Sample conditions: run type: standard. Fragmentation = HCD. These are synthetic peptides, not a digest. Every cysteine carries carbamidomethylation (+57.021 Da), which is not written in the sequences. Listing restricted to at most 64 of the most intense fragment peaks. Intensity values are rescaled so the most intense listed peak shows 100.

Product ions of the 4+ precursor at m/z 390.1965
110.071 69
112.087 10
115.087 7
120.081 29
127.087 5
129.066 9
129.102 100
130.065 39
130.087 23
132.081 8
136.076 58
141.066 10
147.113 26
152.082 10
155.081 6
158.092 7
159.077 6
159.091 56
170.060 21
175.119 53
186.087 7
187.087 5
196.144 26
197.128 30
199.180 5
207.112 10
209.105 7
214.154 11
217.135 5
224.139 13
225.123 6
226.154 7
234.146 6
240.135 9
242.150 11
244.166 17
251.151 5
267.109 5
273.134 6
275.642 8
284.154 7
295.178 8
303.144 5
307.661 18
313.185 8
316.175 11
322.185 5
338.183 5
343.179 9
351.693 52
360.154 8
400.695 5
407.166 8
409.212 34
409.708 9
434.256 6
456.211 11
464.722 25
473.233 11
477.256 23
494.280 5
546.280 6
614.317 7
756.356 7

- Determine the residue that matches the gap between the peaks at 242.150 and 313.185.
  The two peaks differ by 71.035; this matches alanine (A), residue mass 71.037.

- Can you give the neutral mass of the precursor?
  From (m/z − 1.00728) × 4 we get 1556.757 Da.

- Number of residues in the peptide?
  12 residues long.

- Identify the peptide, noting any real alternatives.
  QLANWQDAHYRR (99%)

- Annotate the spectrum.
  110.071: immonium H
112.087: immonium R-NH3
136.076: immonium Y
158.092: y(1)-NH3
159.091: immonium W
175.119: y(1)
186.087: AN internal
209.105: AH internal
214.154: a(2)
224.139: b(2)-H2O
225.123: b(2)-NH3
242.150: b(2)
295.178: b(3)-H2O
307.661: y(4)-NH3^2
313.185: b(3)
316.175: y(4)^2
343.179: y(5)-NH3^2
351.693: y(5)^2
400.695: y(6)-NH3^2
409.212: y(6)^2
464.722: y(7)-NH3^2
473.233: y(7)^2
477.256: y(3)-NH3
494.280: y(3)
614.317: y(4)-NH3

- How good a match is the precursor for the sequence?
  The calculated m/z is 390.1972, so the error is -1.8 ppm.

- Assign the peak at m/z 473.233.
  It is y(7)^2 at m/z 473.233: the last 7 residues (QDAHYRR), charge 2+.